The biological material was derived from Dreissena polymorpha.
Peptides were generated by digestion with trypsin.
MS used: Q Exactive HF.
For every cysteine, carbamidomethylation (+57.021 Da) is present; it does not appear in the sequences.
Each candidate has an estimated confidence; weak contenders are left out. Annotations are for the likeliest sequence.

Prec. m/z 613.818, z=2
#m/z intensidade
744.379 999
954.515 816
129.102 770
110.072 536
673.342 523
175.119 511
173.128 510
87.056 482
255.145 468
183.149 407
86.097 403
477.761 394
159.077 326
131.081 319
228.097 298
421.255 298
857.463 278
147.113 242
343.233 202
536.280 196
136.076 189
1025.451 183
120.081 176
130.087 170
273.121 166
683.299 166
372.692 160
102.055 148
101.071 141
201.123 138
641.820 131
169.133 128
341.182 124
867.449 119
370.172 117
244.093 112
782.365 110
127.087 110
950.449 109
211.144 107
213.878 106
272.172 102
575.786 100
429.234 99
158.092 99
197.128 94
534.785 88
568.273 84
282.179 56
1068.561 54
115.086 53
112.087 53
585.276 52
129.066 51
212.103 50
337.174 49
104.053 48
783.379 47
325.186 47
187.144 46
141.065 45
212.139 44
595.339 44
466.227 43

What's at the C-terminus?
Residue: arginine (R).

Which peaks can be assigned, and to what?
175.119 y1 +R | 421.255 y3 +FV | 536.280 y4 +D | 673.342 y5 +H | 337.174 y5 2+ | 744.379 y6 +A | 372.692 y6 2+ | 857.463 y7 +I | 429.234 y7 2+ | 954.515 y8 +P | 477.761 y8 2+ | 1068.561 y9 +N | 534.785 y9 2+ | 159.077 b2 +SA | 273.121 b3 +N | 370.172 b4 +P | 158.092 y1-NH3 | 141.065 b2-H2O | 466.227 b5-NH3 | 131.081 a2 | 183.149 internal PI-CO | 211.144 internal PI | 212.103 internal NP | 282.179 internal PIA | 325.186 internal NPI | 86.097 imm L/I | 87.056 imm N | 110.072 imm H | 112.087 imm R-NH3 | 120.081 imm F

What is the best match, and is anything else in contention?
#1 SANPIAHDFVR, probability 99%

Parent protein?
Phosphatidylinositol-specific phospholipase C X domain-containing protein (DPMN_137937, A0A9D4G5N2), residues 244 to 254.

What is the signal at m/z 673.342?
The identity of the m/z 673.342 peak is y5: the last 5 residues (HDFVR), charge 1+.

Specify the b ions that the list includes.
b2, b3 and b4.